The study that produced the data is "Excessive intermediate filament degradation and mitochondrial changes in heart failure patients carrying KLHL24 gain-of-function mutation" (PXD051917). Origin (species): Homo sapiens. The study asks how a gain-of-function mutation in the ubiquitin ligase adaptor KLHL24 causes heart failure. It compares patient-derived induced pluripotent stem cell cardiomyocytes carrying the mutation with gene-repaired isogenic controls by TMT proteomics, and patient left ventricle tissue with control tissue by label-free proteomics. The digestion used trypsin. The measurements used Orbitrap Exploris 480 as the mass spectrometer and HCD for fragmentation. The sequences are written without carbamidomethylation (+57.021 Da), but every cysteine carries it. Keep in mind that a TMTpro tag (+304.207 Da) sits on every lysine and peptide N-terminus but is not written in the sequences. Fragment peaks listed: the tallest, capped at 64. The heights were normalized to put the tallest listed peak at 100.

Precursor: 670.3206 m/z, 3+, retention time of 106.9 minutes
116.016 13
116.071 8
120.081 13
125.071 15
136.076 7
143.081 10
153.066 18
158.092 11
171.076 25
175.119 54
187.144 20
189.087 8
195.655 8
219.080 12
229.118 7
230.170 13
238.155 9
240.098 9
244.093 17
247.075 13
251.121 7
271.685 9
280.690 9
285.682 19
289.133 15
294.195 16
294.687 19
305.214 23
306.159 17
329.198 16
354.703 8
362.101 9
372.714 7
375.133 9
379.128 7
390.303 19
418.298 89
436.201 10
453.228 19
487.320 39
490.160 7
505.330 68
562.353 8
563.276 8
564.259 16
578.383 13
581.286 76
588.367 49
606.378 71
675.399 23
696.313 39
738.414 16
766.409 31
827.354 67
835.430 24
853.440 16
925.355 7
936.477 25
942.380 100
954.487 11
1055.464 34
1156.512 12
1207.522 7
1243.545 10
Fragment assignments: y1+ +R 175.119 | y2+ +M 306.159 | y3+ +F 453.228 | y4+ +Q 581.286 | y5+ +D 696.313 | y6+ +M 827.354 | y7+ +D 942.380 | y8+ +L 1055.464 | y9+ +T 1156.512 | y10+ +S 1243.545 | b1+ +L 418.298 | b2+ +S 505.330 | b3+ +T 606.378 | b4+ +C 766.409 | b5+ +S 853.440 | b6+ +T 954.487 | y1-NH3+ 158.092 | y2-NH3+ 289.133 | y3-NH3+ 436.201 | y4-H2O+ 563.276 | y4-NH3+ 564.259 | y7-NH3+ 925.355 | b2-H2O+ 487.320 | b3-H2O+ 588.367 | b5-H2O+ 835.430 | b6-H2O+ 936.477 | a1+ 390.303 | a3+ 578.383 | a4+ 738.414 | internal-ST-H2O 171.076 | internal-ST 189.087 | internal-DM-CO 219.080 | internal-LD 229.118 | internal-DQ 244.093 | internal-DM 247.075 | internal-DMD 362.101 | internal-MDQ 375.133 | internal-DMDQ 490.160 | imm. F 120.081 | whole tag 305.214
What it could be:
* LSTCSTLDMDQFMR, 0.99
Mods: only the fixed ones
Formula: C77[13C]7H138N20[15N]2O28S3
Calculated monoisotopic mass: 2007.9389 Da
Mass error: +0.6 ppm
Explained intensity: 80%
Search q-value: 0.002
Precursor neutral mass: 2007.940 Da
Cleavage: one end was not made by the enzyme